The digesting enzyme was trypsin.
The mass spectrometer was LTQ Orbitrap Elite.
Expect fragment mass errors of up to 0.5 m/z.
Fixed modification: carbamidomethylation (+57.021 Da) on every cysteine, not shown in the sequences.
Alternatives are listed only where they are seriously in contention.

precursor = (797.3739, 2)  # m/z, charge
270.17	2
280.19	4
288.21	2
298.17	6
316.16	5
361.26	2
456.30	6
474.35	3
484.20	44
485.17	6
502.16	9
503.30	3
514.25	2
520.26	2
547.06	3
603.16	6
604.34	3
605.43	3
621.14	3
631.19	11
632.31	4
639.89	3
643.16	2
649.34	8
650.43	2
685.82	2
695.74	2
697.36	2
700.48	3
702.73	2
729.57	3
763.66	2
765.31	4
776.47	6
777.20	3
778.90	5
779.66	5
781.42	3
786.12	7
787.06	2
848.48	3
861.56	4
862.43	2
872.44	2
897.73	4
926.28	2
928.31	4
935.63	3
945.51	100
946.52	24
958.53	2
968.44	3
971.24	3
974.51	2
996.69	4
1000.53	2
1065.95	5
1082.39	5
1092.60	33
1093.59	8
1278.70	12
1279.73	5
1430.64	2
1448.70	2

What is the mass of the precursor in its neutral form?
That works out to 1592.733 Da: (m/z − 1.00728) × 2.

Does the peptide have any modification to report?
No, none to report.

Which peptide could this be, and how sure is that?
- EWWFPNEMLDVK	99%

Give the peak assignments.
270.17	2 unassigned
280.19	4 unassigned
288.21	2 a2
298.17	6 b2-H2O
316.16	5 b2
361.26	2 y3
456.30	6 y4-H2O
474.35	3 unassigned
484.20	44 b3-H2O
485.17	6 b3-H2O M+1
502.16	9 b3
503.30	3 b3 M+1
514.25	2 unassigned
520.26	2 unassigned
547.06	3 unassigned
603.16	6 unassigned
604.34	3 unassigned
605.43	3 unassigned
621.14	3 unassigned
631.19	11 b4-H2O or y10-H2O(2+)
632.31	4 unassigned
639.89	3 y10(2+)
643.16	2 unassigned
649.34	8 b4
650.43	2 b4 M+1
685.82	2 unassigned
695.74	2 unassigned
697.36	2 unassigned
700.48	3 unassigned
702.73	2 unassigned
729.57	3 unassigned
763.66	2 unassigned
765.31	4 unassigned
776.47	6 unassigned
777.20	3 unassigned
778.90	5 unassigned
779.66	5 unassigned
781.42	3 unassigned
786.12	7 unassigned
787.06	2 unassigned
848.48	3 y7
861.56	4 unassigned
862.43	2 unassigned
872.44	2 unassigned
897.73	4 unassigned
926.28	2 unassigned
928.31	4 unassigned
935.63	3 unassigned
945.51	100 y8
946.52	24 y8 M+1
958.53	2 unassigned
968.44	3 unassigned
971.24	3 unassigned
974.51	2 unassigned
996.69	4 unassigned
1000.53	2 unassigned
1065.95	5 unassigned
1082.39	5 unassigned
1092.60	33 y9
1093.59	8 y9 M+1
1278.70	12 y10
1279.73	5 y10 M+1
1430.64	2 b11-NH3
1448.70	2 unassigned

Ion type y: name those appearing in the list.
y3, y7, y8, y9 and y10.